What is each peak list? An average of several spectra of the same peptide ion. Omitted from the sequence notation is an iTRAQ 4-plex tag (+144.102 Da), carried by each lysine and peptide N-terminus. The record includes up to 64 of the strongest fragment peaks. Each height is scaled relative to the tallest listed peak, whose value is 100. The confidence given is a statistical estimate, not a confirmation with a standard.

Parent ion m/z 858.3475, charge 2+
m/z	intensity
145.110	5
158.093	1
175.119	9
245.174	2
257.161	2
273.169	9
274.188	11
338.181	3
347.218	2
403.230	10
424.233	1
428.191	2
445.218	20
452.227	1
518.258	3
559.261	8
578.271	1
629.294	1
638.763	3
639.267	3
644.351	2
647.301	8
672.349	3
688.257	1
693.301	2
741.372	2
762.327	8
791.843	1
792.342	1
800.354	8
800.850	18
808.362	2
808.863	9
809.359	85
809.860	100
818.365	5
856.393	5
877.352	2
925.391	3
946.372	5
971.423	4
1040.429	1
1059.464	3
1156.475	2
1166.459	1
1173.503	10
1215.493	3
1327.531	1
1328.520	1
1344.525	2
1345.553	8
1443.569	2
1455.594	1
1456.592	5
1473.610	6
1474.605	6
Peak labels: 175.119: y1+, 274.188: y2+, 403.230: y3+, 518.258: y4+, 647.301: y5+, 762.327: y6+, 877.352: y7+, 273.169: b1+, 445.218: b3+, 559.261: b4+, 672.349: b5+, 158.093: y1-NH3+, 257.161: y2-NH3+, 629.294: y5-H2O+, 946.372: y8-H3PO4+, 1059.464: y9-H3PO4+, 1173.503: y10-H3PO4+, 1345.553: y12-H3PO4+, 428.191: b3-NH3+, 741.372: b6-H3PO4+, 856.393: b7-H3PO4+, 971.423: b8-H3PO4+, 1215.493: b10-H3PO4+, 1344.525: b11-H3PO4+, 245.174: a1+, 644.351: a5+, 809.359: p-H3PO4++, 145.110: whole tag, 809.860: p-H3PO4++ iso1
Suggested sequence: QGDNIS[+79.9663]DDEDEVR, 99%
Calculated monoisotopic mass: 1714.6805 Da
Intensity explained: 79%
Organism: Mus musculus
Stretches of unproven order: G2-D3

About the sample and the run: The origin of the sample is Mus musculus. Fragmentation method: HCD.